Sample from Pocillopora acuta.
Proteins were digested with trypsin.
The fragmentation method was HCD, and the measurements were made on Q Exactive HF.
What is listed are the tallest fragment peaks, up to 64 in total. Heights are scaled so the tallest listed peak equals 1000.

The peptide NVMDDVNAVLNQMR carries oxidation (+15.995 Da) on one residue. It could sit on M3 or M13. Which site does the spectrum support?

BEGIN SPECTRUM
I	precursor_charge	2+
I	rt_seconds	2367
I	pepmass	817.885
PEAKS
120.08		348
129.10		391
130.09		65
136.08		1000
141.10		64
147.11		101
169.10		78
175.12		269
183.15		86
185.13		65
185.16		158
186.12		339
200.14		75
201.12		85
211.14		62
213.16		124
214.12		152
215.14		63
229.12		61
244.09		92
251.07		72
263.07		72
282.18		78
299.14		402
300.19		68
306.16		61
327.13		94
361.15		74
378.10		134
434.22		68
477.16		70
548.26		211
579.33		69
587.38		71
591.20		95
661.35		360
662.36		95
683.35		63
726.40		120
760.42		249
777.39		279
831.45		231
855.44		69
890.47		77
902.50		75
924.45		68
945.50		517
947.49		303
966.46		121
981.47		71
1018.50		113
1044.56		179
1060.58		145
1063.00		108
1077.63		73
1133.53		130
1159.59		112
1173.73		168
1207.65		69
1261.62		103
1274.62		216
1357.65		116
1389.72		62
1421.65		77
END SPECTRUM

Putting the modification on M3 matches y5 at 661.35, y6 at 760.42 and y8 at 945.50; putting it on M13 does not. Position of the modification: M3. Written out: NVM[+15.9949]DDVNAVLNQMR.

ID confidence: 0.99
Explained peaks: 175.12: y1, 186.12: a2, 214.12: b2, 306.16: y2, 361.15: b3, 378.10: internal M[+15.9949]DD, 434.22: y3, 477.16: internal VM[+15.9949]DD, 548.26: y4, 591.20: b5, 661.35: y5, 760.42: y6, 831.45: y7, 945.50: y8, 1044.56: y9, 1159.59: y10, 1274.62: y11, 1357.65: y12-64, 1421.65: y12